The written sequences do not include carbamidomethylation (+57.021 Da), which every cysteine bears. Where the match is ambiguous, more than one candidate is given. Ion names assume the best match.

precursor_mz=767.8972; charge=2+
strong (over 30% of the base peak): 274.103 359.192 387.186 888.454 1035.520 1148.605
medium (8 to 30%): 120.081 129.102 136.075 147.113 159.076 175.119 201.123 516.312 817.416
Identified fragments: 175.119 (y1), 817.416 (y7), 888.454 (y8), 1035.520 (y9), 1148.605 (y10), 159.076 (b2), 274.103 (b3), 387.186 (b4), 359.192 (a4), 120.081 (imm F)
Call: SADIIFATNDQLAR
Confidence: secure
PTMs: none | Formula: C66H107N19O23 | Calculated mass: 1533.7787 Da | Precursor mass error: +0.7 ppm | Share of listed intensity explained: 83% | Backbone bonds with an ion: 7 of 13 | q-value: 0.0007 | Residues whose order the peaks leave open: S1-A2, T8-A13

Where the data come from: Sample details: material: biological traces on historical clothing; extract: SDS-PAGE single band, trypsin digest. Enzyme: trypsin. Tandem mass spectra were obtained on Orbitrap Astral.